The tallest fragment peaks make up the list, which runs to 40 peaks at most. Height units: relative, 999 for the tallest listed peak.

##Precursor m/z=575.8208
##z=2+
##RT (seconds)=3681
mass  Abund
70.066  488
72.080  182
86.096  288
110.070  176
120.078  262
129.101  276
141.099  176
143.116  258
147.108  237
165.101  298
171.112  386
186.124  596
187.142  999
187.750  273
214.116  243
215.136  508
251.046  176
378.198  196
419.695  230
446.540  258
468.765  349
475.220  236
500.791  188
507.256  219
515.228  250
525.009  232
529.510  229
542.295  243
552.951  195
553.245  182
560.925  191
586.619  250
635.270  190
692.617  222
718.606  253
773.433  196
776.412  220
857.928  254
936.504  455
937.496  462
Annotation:
* 773.433 = y7
* 936.504 = y8
* 215.136 = b2
* 378.198 = b3
* 776.412 = b7
* 129.101 = y1-H2O
* 187.142 = a2
* 72.080 = imm(V)
* 86.096 = imm(L/I)
Ranked matches:
  TLYEVLGVEK: very likely
Mods: none; Chemical formula: C53H87N11O17; Calculated mass: 1149.6281 Da; Cleavages seen: 3 of 9; From protein: Chaperone protein dnaJ 6 (L484_015974, W9RZ51); Location: 40-49; Precursor neutral mass: 1149.627 Da; Residues whose order the peaks leave open: T1-L2, E4-G7, V8-K10

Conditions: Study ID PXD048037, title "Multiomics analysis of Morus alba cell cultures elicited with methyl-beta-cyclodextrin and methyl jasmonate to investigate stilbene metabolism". Sampled organism(s): Morus alba. Sample conditions: material: suspension culture cells; extract: total protein, phenol extraction, tryptic digest. Protease: trypsin. Instrument: 6550 iFunnel Q-TOF LC/MS; fragmentation: CID.